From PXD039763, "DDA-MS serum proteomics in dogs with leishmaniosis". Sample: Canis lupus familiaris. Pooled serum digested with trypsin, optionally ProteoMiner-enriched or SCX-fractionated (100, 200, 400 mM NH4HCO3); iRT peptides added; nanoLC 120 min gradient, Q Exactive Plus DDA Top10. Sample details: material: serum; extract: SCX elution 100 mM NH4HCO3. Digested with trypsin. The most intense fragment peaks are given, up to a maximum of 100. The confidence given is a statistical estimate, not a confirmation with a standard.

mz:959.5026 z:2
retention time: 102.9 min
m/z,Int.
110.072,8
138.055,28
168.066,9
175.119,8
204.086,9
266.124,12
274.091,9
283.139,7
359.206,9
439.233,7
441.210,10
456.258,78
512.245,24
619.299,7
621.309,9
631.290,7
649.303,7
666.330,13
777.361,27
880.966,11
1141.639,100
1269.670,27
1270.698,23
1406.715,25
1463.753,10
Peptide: (+57.02)-TPGQAHQPNVYVLPPSR
Reliability: 40%
Precursor neutral mass: 1916.991 Da
Peak identities: {"y1": 175.119, "y3": 359.206, "y4": 456.258, "y10": 1141.639, "b4": 441.210, "b5": 512.245, "b6": 649.303, "b7": 777.361, "y4-NH3": 439.233, "b6-H2O": 631.290, "b12-H2O++": 666.330, "a6": 621.309, "int. HQ": 266.124, "int. PGQ": 283.139, "int. PGQAHQ": 619.299, "immonium H": 110.072}